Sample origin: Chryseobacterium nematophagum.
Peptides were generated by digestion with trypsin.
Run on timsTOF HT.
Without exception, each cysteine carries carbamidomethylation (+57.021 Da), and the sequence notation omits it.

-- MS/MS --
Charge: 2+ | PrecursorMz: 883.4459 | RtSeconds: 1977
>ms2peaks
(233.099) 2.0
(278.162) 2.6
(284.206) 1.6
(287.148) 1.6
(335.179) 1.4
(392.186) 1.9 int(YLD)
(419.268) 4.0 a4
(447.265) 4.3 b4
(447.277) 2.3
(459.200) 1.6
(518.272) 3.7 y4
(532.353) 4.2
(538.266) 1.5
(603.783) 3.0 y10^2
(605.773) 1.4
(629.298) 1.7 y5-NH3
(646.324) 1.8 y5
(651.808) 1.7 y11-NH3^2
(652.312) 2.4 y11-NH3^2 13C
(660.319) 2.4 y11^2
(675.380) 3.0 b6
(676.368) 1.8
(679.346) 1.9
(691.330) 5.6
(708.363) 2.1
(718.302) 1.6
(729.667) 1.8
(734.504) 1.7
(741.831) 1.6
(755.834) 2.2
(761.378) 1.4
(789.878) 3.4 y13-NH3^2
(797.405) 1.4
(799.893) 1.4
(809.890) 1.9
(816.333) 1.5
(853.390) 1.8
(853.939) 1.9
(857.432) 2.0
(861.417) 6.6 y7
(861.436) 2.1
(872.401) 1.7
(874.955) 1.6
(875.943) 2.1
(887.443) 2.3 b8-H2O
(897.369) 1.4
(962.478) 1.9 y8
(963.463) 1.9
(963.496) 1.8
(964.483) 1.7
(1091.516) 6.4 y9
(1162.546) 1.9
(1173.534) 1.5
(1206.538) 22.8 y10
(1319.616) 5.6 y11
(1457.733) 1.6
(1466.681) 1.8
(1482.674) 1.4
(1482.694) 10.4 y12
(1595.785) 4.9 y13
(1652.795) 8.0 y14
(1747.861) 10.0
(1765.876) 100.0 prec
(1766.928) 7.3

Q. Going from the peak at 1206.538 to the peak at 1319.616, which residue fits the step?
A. The peaks are 113.078 apart, matching leucine or isoleucine (L/I) with residue mass 113.084.

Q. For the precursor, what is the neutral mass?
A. Using (m/z − 1.00728) × 2, the mass is 1764.877 Da.

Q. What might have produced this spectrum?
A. IGIYLDETTNQHAYK
Reliability: 99%